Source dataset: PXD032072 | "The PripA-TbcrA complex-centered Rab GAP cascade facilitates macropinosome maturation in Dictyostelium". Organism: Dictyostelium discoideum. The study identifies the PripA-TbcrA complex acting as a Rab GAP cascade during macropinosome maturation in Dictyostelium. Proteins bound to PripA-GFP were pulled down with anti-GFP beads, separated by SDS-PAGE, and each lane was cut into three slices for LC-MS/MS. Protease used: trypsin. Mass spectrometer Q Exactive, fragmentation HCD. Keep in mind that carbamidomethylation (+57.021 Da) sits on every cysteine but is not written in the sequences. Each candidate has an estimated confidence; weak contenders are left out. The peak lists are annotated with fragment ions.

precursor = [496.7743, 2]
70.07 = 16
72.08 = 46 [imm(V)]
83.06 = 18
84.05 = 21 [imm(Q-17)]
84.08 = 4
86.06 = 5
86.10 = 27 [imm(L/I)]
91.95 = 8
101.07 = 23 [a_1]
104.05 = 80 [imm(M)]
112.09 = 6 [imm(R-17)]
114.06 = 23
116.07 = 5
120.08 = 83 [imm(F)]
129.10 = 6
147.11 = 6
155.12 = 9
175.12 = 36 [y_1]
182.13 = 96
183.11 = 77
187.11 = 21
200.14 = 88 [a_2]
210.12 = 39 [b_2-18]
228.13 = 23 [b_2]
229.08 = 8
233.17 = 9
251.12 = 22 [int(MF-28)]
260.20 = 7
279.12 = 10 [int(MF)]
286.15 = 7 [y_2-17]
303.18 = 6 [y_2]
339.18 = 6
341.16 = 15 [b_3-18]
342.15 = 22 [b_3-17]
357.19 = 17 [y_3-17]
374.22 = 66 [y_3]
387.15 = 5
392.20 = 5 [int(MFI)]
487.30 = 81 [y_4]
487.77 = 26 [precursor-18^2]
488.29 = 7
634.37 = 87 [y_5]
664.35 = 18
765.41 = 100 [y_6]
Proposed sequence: QVMFIAQR
Conf.: 0.99
Lower-ranked matches: none
Chemical formula: C44H73N13O11S | Calculated monoisotopic mass: 991.5273 Da | Precursor mass error: +6.8 ppm | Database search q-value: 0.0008 | Source protein: Small ribosomal subunit protein eS7 (rps7, Q54I41) | Protein positions: 89-96 | Observed mass: 991.534 Da | Stretches of unproven order: Q1-V2